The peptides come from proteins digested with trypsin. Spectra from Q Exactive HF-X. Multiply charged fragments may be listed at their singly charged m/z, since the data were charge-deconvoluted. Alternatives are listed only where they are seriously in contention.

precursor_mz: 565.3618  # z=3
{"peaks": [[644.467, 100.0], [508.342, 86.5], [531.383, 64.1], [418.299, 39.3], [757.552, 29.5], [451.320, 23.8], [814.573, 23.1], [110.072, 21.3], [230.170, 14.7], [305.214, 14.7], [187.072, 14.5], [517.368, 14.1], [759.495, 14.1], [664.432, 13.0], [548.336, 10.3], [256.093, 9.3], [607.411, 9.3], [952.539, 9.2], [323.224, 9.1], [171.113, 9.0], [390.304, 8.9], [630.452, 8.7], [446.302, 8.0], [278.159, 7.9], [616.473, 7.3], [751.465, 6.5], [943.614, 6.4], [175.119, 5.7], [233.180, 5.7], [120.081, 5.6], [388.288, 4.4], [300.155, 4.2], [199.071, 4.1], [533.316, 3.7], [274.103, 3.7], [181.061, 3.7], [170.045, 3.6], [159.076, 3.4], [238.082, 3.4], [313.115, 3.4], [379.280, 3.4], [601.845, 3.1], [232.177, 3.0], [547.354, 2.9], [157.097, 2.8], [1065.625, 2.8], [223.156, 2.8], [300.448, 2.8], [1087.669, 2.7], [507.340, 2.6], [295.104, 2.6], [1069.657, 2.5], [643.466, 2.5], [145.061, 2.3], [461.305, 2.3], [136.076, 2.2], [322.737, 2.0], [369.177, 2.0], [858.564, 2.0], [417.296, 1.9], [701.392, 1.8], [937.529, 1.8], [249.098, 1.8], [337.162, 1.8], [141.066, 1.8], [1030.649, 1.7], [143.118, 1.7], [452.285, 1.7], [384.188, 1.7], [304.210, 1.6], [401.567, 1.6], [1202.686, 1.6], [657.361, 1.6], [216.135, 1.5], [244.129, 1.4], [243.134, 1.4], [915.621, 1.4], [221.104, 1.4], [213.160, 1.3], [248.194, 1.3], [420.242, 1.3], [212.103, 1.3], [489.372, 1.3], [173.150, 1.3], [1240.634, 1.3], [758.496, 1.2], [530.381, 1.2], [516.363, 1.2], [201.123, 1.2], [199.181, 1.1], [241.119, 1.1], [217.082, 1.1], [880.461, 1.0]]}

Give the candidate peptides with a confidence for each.
[+304.2071]-ILIIGESGVGK[+304.2071] (prob. 99%)

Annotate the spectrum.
{"143.118": "int(IG-CO)", "145.061": "int(SG)", "157.097": "int(GV)", "159.076": "int(GE-CO)", "171.113": "int(IG)", "187.072": "int(GE)", "199.071": "int(ES-H2O)", "217.082": "int(ES)", "244.129": "int(SGV)", "256.093": "int(GES-H2O)", "274.103": "int(GES)", "300.155": "int(IGE)", "304.210": "y3++", "305.214": "whole tag", "390.304": "a1", "418.299": "b1", "451.320": "y1", "508.342": "y2", "531.383": "b2", "607.411": "y3", "616.473": "a3", "644.467": "b3", "664.432": "y4", "751.465": "y5", "757.552": "b4", "814.573": "b5", "915.621": "a6", "937.529": "y7", "943.614": "b6", "1030.649": "b7", "1069.657": "b8-H2O", "1087.669": "b8"}